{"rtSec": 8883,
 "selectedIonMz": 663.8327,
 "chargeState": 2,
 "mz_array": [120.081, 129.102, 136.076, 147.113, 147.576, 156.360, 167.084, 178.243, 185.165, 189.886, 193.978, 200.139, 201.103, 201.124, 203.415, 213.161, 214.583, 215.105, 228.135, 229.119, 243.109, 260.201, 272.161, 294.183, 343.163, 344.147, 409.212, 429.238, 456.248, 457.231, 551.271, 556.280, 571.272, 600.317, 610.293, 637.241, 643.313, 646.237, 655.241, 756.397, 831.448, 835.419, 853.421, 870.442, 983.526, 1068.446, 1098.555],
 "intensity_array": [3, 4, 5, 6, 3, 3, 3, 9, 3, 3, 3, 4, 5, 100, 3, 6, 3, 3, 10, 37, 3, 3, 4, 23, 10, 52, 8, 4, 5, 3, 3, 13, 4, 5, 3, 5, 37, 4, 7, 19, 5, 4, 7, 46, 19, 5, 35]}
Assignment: DLDINISFDFK (99%)
Modifications: none
Molecular formula: C61H91N13O20
Error: +0.4 ppm
Share of listed intensity explained: 81%
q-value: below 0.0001
Source protein: Protein arginine N-methyltransferase 1 (prmt-1, Q9U2X0)
Residues: 323-333
Neutral mass: 1325.651 Da
Ion assignments:
- 120.08: imm. F
- 129.10: y1-H2O
- 147.11: y1
- 200.14: internal IN-CO
- 201.12: a2
- 228.14: internal IN
- 229.12: b2
- 294.18: y2
- 343.16: internal DIN
- 344.15: b3
- 409.21: y3
- 429.24: a4
- 456.25: internal LDIN
- 457.23: b4
- 556.28: y4
- 571.27: b5
- 643.31: y5
- 756.40: y6
- 853.42: y7-NH3
- 870.44: y7
- 983.53: y8
- 1098.56: y9

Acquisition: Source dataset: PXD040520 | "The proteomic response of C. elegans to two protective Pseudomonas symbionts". The sample originates from Caenorhabditis elegans. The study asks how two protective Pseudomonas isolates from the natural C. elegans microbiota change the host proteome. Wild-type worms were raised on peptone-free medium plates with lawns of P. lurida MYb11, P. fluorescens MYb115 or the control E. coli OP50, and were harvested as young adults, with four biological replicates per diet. Recorded for this sample: material: whole body; genotype: wild type; treatment: Escherichia coli OP50 (control); time: 12 h post L4 (young adult); medium: peptone-free medium plates. Digest: trypsin. Fragmentation was carried out by HCD, with Orbitrap Fusion Lumos as the instrument.